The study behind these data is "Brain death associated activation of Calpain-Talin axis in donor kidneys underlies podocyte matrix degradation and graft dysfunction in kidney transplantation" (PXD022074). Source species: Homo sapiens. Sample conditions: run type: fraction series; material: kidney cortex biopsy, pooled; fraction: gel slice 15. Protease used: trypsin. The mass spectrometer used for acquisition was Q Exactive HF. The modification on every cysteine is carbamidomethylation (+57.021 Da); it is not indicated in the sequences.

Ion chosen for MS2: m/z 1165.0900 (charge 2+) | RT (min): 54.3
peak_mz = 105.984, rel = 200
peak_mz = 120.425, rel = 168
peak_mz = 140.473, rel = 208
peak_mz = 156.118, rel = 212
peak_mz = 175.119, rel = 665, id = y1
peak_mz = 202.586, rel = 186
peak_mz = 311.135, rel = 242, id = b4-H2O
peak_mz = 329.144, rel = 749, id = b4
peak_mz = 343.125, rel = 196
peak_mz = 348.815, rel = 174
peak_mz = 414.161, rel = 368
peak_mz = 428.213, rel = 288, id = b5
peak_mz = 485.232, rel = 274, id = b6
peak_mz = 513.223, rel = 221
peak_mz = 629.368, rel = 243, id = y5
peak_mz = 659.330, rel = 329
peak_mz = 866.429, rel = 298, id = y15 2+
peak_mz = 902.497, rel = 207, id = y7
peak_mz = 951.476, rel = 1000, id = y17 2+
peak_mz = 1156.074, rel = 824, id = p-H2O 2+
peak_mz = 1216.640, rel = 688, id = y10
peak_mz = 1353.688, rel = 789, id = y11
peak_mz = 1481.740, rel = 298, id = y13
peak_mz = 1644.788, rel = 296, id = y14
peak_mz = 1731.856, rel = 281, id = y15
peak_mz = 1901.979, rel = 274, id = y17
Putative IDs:
* (ac)-ASGAVGLSYGAHSNLCINQLVR 0.35
* another sequence or form 0.65
Precursor neutral mass: 2328.165 Da